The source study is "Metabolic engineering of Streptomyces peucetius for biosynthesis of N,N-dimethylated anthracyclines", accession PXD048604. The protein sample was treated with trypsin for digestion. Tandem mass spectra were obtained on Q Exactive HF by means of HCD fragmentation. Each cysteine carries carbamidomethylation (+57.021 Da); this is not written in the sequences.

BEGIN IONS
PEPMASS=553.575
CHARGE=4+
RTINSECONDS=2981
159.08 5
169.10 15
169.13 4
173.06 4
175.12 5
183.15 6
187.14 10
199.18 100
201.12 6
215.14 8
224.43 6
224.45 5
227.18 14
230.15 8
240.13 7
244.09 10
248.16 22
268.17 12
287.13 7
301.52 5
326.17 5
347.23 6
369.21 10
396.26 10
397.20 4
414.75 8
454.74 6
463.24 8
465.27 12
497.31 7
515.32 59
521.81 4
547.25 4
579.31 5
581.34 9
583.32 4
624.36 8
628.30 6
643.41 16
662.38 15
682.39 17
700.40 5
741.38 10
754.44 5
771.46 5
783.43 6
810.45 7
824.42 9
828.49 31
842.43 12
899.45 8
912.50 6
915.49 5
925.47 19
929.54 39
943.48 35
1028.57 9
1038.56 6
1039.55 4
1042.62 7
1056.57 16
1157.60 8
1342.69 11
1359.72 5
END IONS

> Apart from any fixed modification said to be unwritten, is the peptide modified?
No, none to report.

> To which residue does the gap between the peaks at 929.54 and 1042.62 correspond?
The distance between the peaks is 113.08, which fits the residue mass of leucine or isoleucine (L/I), 113.08.

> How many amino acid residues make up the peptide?
Length: 21 residues.

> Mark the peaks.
{"248.16": "y2", "347.23": "y3", "515.32": "y5", "643.41": "y6", "215.14": "y6+++", "771.46": "y7", "828.49": "y8", "414.75": "y8++", "929.54": "y9", "465.27": "y9++", "1042.62": "y10", "521.81": "y10++", "581.34": "y16+++", "662.38": "y19+++", "227.18": "b2", "230.15": "y2-H2O", "201.12": "y4-NH3++", "497.31": "y5-H2O", "754.44": "y7-NH3", "912.50": "y9-NH3", "199.18": "a2", "159.08": "TG internal", "169.10": "PA internal", "173.06": "DG internal", "244.09": "DGA internal", "268.17": "PAV internal", "287.13": "TGQ internal", "369.21": "PAVT internal", "396.26": "KPAV internal"}

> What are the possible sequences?
LIDGAIRDLTTITGQKPAVTK, confident, 99%